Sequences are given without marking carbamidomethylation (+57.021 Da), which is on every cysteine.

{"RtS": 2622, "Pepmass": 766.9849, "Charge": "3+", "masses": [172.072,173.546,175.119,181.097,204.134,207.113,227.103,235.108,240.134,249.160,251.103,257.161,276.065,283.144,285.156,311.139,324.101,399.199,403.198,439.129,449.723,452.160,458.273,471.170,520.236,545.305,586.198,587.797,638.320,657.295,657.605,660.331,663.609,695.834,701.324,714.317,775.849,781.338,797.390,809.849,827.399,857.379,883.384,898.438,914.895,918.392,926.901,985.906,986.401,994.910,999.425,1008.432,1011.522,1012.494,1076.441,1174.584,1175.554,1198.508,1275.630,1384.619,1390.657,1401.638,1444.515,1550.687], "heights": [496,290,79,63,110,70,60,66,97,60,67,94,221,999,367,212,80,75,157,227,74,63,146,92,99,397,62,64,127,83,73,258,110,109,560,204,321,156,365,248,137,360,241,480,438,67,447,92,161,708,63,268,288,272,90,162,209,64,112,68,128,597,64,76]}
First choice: FYCDYCDTYLTHDSPSVR (0.99)
Modified residues: only the fixed ones | Formula: C100H139N25O34S2 | Share of listed intensity explained: 55% | Cleavages seen: 15 of 17 | Source protein: U1 small nuclear ribonucleoprotein C (Snrpc, Q62241) | Position in protein: 4-21 | Taxon: Mus musculus | Precursor neutral mass: 2297.933 Da | Residues the ladder does not order: P15-V17
Ions assigned:
* 283.144 = a2
* 994.910 = y16++
* 898.438 = y8
* 914.895 = y15++
* 545.305 = y5
* 797.390 = y7
* 857.379 = y14++
* 775.849 = y13++
* 1011.522 = y9
* 660.331 = y6
* 439.129 = internal YCD
* 276.065 = internal CD
* 311.139 = b2
* 1174.584 = y10
* 986.401 = y16-NH3++
* 458.273 = y4
* 1390.657 = y12
* 638.320 = y11++
* 1275.630 = y11
* 663.609 = y16+++
* 695.834 = y12++
* 257.161 = y2-NH3
* 471.170 = b3
* 985.906 = y16-H2O++
* 1076.441 = y17++
* 324.101 = internal YC
* 175.119 = y1
* 1550.687 = y13
* 399.199 = y7++
* 449.723 = y8++
* 587.797 = y10++
* 586.198 = b4
Probably co-isolated: GNLYSFGCPEYGQLGHNSDGK, 3+, precursor 767.34. Ions: b2 172.072, y2 204.134, b3 285.156, y5 520.236, y6 657.295, y7 714.317, y8 827.399, y13 1401.638

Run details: The analysed material came from Mus musculus. Proteins were proteolysed with trypsin. Acquired on Orbitrap Fusion Lumos with HCD.